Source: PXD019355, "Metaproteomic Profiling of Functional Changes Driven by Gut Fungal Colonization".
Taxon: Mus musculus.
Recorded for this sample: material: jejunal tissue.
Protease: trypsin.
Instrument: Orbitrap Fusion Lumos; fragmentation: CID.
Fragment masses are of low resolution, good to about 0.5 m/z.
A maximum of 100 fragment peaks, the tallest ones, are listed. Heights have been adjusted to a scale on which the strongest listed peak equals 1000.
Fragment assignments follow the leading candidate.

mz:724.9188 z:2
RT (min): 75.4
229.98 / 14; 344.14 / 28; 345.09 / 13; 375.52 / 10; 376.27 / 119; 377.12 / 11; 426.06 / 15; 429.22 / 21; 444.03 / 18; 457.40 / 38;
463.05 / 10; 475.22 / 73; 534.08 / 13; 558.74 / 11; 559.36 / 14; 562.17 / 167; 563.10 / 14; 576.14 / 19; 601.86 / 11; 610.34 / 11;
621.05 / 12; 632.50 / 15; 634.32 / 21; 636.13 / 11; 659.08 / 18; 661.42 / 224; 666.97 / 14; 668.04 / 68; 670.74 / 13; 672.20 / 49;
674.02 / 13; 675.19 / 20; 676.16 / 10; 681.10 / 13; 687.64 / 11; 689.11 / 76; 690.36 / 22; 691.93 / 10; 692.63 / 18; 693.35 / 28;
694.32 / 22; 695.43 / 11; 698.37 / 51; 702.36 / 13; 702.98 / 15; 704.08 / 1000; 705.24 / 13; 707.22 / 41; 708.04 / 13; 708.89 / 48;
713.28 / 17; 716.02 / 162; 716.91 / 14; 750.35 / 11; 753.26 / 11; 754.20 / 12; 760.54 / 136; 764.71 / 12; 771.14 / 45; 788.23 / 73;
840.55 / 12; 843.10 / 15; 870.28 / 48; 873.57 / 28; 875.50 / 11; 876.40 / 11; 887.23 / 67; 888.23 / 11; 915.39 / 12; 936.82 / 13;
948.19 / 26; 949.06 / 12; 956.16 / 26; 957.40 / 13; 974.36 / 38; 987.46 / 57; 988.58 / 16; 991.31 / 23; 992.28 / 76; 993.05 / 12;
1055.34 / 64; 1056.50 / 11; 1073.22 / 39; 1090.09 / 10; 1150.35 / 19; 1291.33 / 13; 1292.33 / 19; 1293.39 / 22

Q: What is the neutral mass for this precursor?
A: With 1.00728 as the proton mass, (m/z − 1.00728) × 2 = 1447.823 Da.

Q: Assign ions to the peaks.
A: 376.27 y1 +K[+229.1629], 475.22 y2 +V, 562.17 y3 +S, 661.42 y4 +V, 760.54 y5 +V, 873.57 y6 +L, 987.46 y7 +N, 668.04 y10 2+ +PSY, 689.11 b6, 788.23 b7 +V, 887.23 b8 +V, 974.36 b9 +S, 672.20 b6-NH3, 771.14 b7-NH3, 870.28 b8-NH3, 1055.34 b10-H2O, 716.02 precursor-H2O 2+, 377.12 y1 13C, 563.10 y3 13C, 888.23 b8 13C, 988.58 y7 13C, 1056.50 b10-H2O 13C

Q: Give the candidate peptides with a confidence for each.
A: NPSYNLVVSVK[+229.1629], probability 99%

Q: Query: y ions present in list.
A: y1, y2, y3, y4, y5, y6, y7 and y10.

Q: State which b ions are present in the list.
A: b6, b7, b8 and b9.

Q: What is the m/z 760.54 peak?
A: m/z 760.54 is identified as y5, representing the last 5 residues (VVSVK), charge 1+.

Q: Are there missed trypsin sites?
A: No.